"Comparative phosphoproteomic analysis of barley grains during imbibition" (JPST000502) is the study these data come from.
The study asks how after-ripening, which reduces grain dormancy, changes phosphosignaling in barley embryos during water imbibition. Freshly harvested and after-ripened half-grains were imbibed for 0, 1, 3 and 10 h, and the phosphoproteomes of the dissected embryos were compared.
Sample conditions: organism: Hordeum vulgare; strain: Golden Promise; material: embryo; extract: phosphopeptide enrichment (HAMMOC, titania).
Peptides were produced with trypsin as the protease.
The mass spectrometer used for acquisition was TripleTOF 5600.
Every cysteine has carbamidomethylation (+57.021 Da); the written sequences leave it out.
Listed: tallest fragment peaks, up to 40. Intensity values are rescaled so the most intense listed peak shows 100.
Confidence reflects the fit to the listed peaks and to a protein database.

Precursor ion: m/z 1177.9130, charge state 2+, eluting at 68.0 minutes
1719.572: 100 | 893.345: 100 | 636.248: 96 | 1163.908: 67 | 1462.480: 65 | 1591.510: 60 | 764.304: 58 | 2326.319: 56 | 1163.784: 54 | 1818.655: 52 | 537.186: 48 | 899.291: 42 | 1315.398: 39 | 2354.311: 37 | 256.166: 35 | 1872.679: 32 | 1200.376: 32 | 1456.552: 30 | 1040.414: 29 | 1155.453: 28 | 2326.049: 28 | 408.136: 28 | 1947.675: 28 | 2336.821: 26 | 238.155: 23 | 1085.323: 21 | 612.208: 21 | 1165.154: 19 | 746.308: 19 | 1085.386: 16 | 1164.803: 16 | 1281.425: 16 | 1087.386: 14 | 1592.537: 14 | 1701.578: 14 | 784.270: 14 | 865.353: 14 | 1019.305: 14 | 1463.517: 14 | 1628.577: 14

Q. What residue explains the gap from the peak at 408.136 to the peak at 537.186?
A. That is a gap of 129.050, so it matches glutamate (E) (residue mass 129.043).

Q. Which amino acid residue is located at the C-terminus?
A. Tyrosine, Y.

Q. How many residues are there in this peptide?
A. 21 residues in total.

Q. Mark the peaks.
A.
mz,ion
612.21,y(5)
784.27,y(7) +GD
899.29,y(8) +D
1200.38,y(11) +DGE
1315.40,y(12) +D
1462.48,y(13) +F
1591.51,y(14) +E
1719.57,y(16) +GA
1818.66,y(17) +V
1947.68,y(18) +E
408.14,b(3) +DYE
537.19,b(4) +E
636.25,b(5) +V
764.30,b(7) +GA
893.35,b(8) +E
1040.41,b(9) +F
1155.45,b(10) +D
1456.55,b(13) +DGE
1628.58,b(15) +DG
1872.68,b(17) +DE
1701.58,y(16)-H2O
746.31,b(7)-H2O
865.35,a(8)

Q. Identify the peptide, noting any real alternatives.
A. DYEEVGAEFDDGEDGDEGDEY, probability 0.99

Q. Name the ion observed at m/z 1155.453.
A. At m/z 1155.453: b(10), corresponding to the first 10 residues (DYEEVGAEFD), charge 1+.

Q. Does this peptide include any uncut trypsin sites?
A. No missed cleavages.